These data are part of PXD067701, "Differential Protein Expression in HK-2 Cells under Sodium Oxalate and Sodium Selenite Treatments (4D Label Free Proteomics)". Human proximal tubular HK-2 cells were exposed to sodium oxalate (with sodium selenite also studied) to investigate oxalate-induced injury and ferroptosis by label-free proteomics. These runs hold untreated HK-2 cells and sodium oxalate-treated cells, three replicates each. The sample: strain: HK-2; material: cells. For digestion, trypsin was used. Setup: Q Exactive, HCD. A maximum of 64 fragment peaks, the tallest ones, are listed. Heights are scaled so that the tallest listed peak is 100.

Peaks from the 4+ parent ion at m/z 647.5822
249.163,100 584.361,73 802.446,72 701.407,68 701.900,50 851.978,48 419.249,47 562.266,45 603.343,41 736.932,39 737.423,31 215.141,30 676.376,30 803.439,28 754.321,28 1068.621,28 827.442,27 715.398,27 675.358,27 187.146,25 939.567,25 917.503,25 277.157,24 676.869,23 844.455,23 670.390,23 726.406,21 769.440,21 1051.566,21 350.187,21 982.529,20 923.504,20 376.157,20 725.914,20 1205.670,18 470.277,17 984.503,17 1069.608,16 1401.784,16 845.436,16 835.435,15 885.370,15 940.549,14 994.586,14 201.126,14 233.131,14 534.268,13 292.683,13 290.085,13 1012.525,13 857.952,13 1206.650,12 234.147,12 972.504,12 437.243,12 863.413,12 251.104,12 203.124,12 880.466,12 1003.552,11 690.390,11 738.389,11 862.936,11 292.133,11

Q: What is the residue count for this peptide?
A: 23 residues.

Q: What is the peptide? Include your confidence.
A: YITSC[Carbamidomethyl]EMVMAPVHEAVVSLHVSK (99%)

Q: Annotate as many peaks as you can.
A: 234.147: y2 | 470.277: y4 | 670.390: y6 | 939.567: y9 | 1068.621: y10 | 1205.670: y11 | 603.343: y11++ | 1401.784: y13 | 701.407: y13++ | 736.932: y14++ | 802.446: y15++ | 851.978: y16++ | 917.503: y17++ | 277.157: b2 | 754.321: b6 | 885.370: b7 | 1051.566: y10-NH3 | 249.163: a2

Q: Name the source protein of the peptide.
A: THO complex subunit 2 (THOC2, Q8NI27), residues 849 to 871.